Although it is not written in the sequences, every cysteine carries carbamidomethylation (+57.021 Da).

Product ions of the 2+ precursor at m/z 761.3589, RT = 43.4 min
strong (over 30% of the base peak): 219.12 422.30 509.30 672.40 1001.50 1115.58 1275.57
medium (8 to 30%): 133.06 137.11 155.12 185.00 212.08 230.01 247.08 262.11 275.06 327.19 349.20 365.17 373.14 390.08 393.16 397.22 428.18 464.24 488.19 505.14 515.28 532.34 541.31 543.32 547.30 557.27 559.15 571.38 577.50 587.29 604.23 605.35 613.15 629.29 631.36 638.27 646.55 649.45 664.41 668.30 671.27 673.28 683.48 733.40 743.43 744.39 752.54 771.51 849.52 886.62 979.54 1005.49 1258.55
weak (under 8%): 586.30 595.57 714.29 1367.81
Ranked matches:
* FVCNDDVYSGPLK[Label:13C(6)15N(2)]	99%
PTMs: a heavy SILAC label on K13
Chemical formula: C61[13C]6H100N14[15N]2O22S
Calculated mass: 1520.7061 Da
Precursor error: -1.9 ppm
Intensity explained: 54%
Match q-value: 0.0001
From protein: Cation-independent mannose-6-phosphate receptor (IGF2R, P11717)
Precursor neutral mass: 1520.703 Da
Ion assignments:
m/z 137.11: y1-H2O+
m/z 155.12: y1+
m/z 219.12: a2+
m/z 247.08: b2+
m/z 365.17: y3+
m/z 422.30: y4+
m/z 509.30: y5+
m/z 638.27: y11++
m/z 672.40: y6+
m/z 673.28: y6+ 13C
m/z 752.54: prec-H2O++
m/z 771.51: y7+
m/z 886.62: y8+
m/z 1001.50: y9+
m/z 1115.58: y10+
m/z 1258.55: y11-NH3+
m/z 1275.57: y11+
m/z 1367.81: b12+

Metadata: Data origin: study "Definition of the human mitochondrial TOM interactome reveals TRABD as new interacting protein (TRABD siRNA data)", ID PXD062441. In terms of species, the sample is from Homo sapiens. Protease for the digest: trypsin. The peptide ions were fragmented by HCD; the mass spectrometer was Orbitrap Ascend. Fragment m/z values are accurate only to about 0.5.